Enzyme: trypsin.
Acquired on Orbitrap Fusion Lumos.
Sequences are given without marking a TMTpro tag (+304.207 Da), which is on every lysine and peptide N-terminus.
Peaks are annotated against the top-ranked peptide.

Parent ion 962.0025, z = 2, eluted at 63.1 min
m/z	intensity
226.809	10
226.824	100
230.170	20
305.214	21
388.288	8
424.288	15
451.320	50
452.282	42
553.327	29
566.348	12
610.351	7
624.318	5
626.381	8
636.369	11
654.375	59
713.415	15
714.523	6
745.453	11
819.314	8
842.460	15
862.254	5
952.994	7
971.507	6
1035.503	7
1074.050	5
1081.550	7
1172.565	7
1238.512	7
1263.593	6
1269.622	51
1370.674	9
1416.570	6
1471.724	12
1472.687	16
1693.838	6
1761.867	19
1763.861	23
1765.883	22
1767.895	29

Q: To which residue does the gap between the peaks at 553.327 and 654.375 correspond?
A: Observed 101.048, residue mass 101.048, matched to threonine (T).

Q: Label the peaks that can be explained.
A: {"tag ion": 305.214, "a(1)+": 424.288, "y(1)+": 451.320, "b(1)+": 452.282, "b(2)+": 553.327, "y(2)+": 566.348, "a(3)+": 626.381, "b(3)-H2O+": 636.369, "b(3)+": 654.375, "y(3)+": 713.415, "y(4)+": 842.460, "prec-H2O++": 952.994, "y(5)+": 971.507, "b(7)+": 1081.550, "y(7)+": 1172.565, "y(8)+": 1269.622, "y(9)+": 1370.674, "y(10)+": 1471.724, "b(10)+": 1472.687}

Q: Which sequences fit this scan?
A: FTTPSNEEFDK
Reliability: 99%
Close rivals: none close

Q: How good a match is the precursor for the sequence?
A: -0.7 ppm, based on a calculated m/z of 962.0032.

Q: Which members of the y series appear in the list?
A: y1, y2, y3, y4, y5, y7, y8, y9 and y10.

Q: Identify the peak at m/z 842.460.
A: The identity of the m/z 842.460 peak is y(4)+: the last 4 residues (EFDK), charge 1+.